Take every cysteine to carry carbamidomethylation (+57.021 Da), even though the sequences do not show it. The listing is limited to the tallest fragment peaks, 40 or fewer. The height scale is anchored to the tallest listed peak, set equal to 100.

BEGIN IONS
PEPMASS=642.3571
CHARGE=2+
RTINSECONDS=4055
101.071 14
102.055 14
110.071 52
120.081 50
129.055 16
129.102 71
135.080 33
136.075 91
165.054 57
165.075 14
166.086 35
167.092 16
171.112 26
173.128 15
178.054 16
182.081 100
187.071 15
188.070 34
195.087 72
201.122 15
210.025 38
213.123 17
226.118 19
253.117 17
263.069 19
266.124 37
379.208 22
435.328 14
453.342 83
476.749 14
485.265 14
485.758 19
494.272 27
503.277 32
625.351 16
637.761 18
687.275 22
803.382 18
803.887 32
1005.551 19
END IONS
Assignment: GHALKPQVSSIF
P(correct): 90%
Also possible: none
Formula: C59H94N16O16; Mass error: -2.9 ppm; Cleavages seen: 5 of 11; Source protein: Alkyldihydroxyacetonephosphate synthase, peroxisomal (AGPS, O00116); Taxon: Homo sapiens; Stretches of unproven order: G1-H2, K5-S10
Peak identities: Q immonium = 101.071; H immonium = 110.071; F immonium = 120.081; y1 = 166.086; a2 = 167.092; b2 = 195.087; b3 = 266.124; b4 = 379.208; b10-H2O^2+ = 494.272; b10^2+ = 503.277; b10 = 1005.551

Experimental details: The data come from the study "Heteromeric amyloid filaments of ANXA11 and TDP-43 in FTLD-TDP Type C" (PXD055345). This sample is of Homo sapiens origin. Sample conditions: material: prefrontal cortex, sarkosyl-insoluble filament extract; clinical group: FTLD-TDP type C; extract: sarkosyl-insoluble, chymotrypsin digest; fraction: 4. Proteins were subjected to digestion with chymotrypsin. The mass spectrometer used was Q Exactive Plus, with HCD as the fragmentation method.